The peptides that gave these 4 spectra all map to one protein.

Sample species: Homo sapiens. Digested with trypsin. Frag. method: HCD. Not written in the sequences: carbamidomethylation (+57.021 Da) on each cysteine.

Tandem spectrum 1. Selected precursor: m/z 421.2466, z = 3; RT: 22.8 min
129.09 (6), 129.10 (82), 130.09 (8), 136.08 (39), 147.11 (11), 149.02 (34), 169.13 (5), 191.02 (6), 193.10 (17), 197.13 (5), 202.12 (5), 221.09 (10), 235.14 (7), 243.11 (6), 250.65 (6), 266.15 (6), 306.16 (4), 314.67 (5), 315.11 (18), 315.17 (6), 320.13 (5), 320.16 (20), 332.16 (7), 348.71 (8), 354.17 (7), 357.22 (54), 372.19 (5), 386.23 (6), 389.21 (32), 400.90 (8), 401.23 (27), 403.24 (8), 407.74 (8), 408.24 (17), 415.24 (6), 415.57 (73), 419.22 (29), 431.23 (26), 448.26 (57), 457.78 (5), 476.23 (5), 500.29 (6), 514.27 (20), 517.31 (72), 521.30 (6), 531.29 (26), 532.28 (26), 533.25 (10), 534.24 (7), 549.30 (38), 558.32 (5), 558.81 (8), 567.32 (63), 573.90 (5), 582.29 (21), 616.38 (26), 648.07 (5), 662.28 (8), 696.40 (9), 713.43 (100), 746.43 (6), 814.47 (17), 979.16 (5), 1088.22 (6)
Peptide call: KGYVTPVKNQK, very high, 99%
Labelled peaks: y(1)-H2O+ at 129.10; y(1)-NH3+ at 130.09; imm Y at 136.08; y(1)+ at 147.11; int(PV-CO) at 169.13; int(GY-CO) at 193.10; int(PV) at 197.13; int(GY) at 221.09; int(NQ) at 243.11; y(4)-NH3++ at 250.65; b(5)-H2O++ at 266.15; b(6)-H2O++ at 314.67; b(6)-NH3++ at 315.17; int(GYV) at 320.16; b(3)-NH3+ at 332.16; y(6)-NH3++ at 348.71; y(6)++ at 357.22; y(3)-NH3+ at 372.19; y(3)+ at 389.21; y(7)++ at 407.74; p-H2O+++ at 415.24; p-NH3+++ at 415.57; b(4)-NH3+ at 431.23; b(4)+ at 448.26; y(4)-NH3+ at 500.29; y(4)+ at 517.31; b(5)-H2O+ at 531.29; b(5)-NH3+ at 532.28; b(5)+ at 549.30; b(10)++ at 558.32; y(10)++ at 567.32; y(5)+ at 616.38; y(6)-NH3+ at 696.40; y(6)+ at 713.43; y(7)+ at 814.47

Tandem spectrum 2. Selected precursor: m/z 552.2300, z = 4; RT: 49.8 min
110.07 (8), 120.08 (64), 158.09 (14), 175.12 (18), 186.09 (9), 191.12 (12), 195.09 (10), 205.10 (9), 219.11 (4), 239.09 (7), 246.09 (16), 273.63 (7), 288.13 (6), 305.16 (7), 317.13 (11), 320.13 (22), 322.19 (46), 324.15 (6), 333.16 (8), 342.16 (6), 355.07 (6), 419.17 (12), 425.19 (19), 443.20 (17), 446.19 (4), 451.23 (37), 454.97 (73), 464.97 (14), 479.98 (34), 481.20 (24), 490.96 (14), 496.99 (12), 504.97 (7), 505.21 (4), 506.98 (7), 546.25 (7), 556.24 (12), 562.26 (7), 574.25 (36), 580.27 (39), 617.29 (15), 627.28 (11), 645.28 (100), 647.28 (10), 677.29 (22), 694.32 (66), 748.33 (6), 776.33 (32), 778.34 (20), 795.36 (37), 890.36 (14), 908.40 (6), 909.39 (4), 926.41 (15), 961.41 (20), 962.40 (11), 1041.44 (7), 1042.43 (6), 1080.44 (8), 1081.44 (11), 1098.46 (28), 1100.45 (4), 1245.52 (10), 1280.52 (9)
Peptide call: HGFTMAMNAFGDMTNEEFR, high, 90%
Labelled peaks: imm H at 110.07; imm F at 120.08; y(1)-NH3+ at 158.09; y(1)+ at 175.12; int(NA) at 186.09; int(AF-CO) at 191.12; b(2)+ at 195.09; int(GF) at 205.10; int(AF) at 219.11; int(MN) at 246.09; y(2)-NH3+ at 305.16; int(AMN) at 317.13; int(FGD) at 320.13; y(2)+ at 322.19; b(3)-H2O+ at 324.15; int(NAF) at 333.16; b(3)+ at 342.16; b(4)-H2O+ at 425.19; b(4)+ at 443.20; y(3)+ at 451.23; b(9)++ at 481.20; b(5)-H2O+ at 556.24; y(4)-H2O+ at 562.26; b(5)+ at 574.25; y(4)+ at 580.27; a(6)+ at 617.29; b(6)-H2O+ at 627.28; b(6)+ at 645.28; y(5)-NH3+ at 677.29; y(5)+ at 694.32; a(7)+ at 748.33; b(7)+ at 776.33; y(6)-NH3+ at 778.34; y(6)+ at 795.36; b(8)+ at 890.36; y(7)-H2O+ at 908.40; y(7)-NH3+ at 909.39; y(7)+ at 926.41; b(9)+ at 961.41; y(8)+ at 1041.44; y(9)-H2O+ at 1080.44; y(9)+ at 1098.46; y(10)+ at 1245.52; b(12)+ at 1280.52

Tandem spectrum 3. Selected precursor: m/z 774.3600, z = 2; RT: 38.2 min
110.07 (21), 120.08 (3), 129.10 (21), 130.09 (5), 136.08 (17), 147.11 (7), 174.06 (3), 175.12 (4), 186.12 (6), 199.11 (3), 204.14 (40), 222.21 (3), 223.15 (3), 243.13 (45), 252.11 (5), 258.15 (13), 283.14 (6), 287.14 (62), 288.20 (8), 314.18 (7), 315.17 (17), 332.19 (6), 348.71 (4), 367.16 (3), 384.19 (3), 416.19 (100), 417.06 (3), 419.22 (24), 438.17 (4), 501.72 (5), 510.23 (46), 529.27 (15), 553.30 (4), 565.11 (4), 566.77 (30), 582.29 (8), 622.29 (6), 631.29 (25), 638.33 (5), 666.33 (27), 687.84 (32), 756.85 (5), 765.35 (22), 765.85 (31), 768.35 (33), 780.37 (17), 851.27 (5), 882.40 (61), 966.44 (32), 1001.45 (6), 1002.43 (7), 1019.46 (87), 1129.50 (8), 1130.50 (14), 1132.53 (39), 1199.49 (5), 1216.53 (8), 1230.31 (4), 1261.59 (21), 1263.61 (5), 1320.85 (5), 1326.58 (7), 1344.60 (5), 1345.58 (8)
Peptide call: (ac)-MIELHNGEYSQGK, very high, 99%
Labelled peaks: imm H at 110.07; y(1)-H2O+ at 129.10; y(1)-NH3+ at 130.09; imm Y at 136.08; y(1)+ at 147.11; b(1)+ at 174.06; y(2)-H2O+ at 186.12; y(2)+ at 204.14; int(IE) at 243.13; int(HN) at 252.11; b(2)+ at 287.14; y(3)-H2O+ at 314.18; y(3)-NH3+ at 315.17; y(3)+ at 332.19; b(3)+ at 416.19; y(4)+ at 419.22; int(HNGE) at 438.17; y(9)-NH3++ at 501.72; y(9)++ at 510.23; b(4)+ at 529.27; y(10)++ at 566.77; y(5)+ at 582.29; y(11)-H2O++ at 622.29; y(11)++ at 631.29; a(5)+ at 638.33; b(5)+ at 666.33; y(12)++ at 687.84; p-H2O++ at 765.35; p-NH3++ at 765.85; y(7)+ at 768.35; b(6)+ at 780.37; y(8)+ at 882.40; b(8)+ at 966.44; y(9)-H2O+ at 1001.45; y(9)-NH3+ at 1002.43; y(9)+ at 1019.46; b(9)+ at 1129.50; y(10)+ at 1132.53; b(10)-NH3+ at 1199.49; b(10)+ at 1216.53; y(11)+ at 1261.59; b(11)-H2O+ at 1326.58; b(11)+ at 1344.60

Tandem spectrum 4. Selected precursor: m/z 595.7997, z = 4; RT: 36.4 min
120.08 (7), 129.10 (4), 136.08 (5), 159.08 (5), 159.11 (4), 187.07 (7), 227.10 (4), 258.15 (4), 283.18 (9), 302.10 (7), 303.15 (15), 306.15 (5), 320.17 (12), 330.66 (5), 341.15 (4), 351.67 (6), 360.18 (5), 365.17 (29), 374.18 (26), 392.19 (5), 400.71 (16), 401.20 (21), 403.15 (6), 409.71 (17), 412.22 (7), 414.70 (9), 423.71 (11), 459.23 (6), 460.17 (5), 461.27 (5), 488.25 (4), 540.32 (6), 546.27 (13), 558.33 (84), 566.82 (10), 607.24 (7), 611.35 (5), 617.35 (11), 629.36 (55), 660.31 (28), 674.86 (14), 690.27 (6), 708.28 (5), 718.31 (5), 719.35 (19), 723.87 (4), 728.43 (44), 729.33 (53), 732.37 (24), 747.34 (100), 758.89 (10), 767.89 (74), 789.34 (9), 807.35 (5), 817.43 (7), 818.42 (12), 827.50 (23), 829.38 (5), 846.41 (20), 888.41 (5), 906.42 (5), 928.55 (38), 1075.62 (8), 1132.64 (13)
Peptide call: YRPENSVAN(deam)DTGFTVVAPGKEK, very high, 99%
Labelled peaks: imm F at 120.08; y(1)-H2O+ at 129.10; imm Y at 136.08; int(TG) at 159.08; int(AN(deam)) at 187.07; int(PE) at 227.10; y(2)-H2O+ at 258.15; int(PGK) at 283.18; int(AN(deam)D) at 302.10; b(2)-NH3+ at 303.15; int(TGF) at 306.15; b(2)+ at 320.17; b(5)++ at 330.66; int(PEN) at 341.15; b(6)-H2O++ at 365.17; b(6)++ at 374.18; int(AN(deam)DT) at 403.15; int(PGKE) at 412.22; b(7)-H2O++ at 414.70; b(7)++ at 423.71; b(8)++ at 459.23; y(4)+ at 461.27; y(5)-H2O+ at 540.32; b(4)+ at 546.27; y(5)+ at 558.33; y(11)++ at 566.82; y(6)-H2O+ at 611.35; y(12)++ at 617.35; y(6)+ at 629.36; b(5)+ at 660.31; y(13)++ at 674.86; b(13)-NH3++ at 718.31; a(6)+ at 719.35; y(7)+ at 728.43; b(6)-H2O+ at 729.33; y(14)++ at 732.37; b(6)+ at 747.34; y(15)-H2O++ at 758.89; y(15)++ at 767.89; y(16)++ at 817.43; a(7)+ at 818.42; y(8)+ at 827.50; b(7)-NH3+ at 829.38; b(7)+ at 846.41; y(9)+ at 928.55; y(10)+ at 1075.62; y(11)+ at 1132.64

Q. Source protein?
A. Cathepsin L2 (CTSV, O60911).

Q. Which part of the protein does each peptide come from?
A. MIELHNGEYSQGK (58-70), HGFTMAMNAFGDMTNEEFR (71-89), KGYVTPVKNQK (123-133), YRPENSVANDTGFTVVAPGKEK (213-234).

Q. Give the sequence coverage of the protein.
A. Out of 334 residues, 65; that is 19%.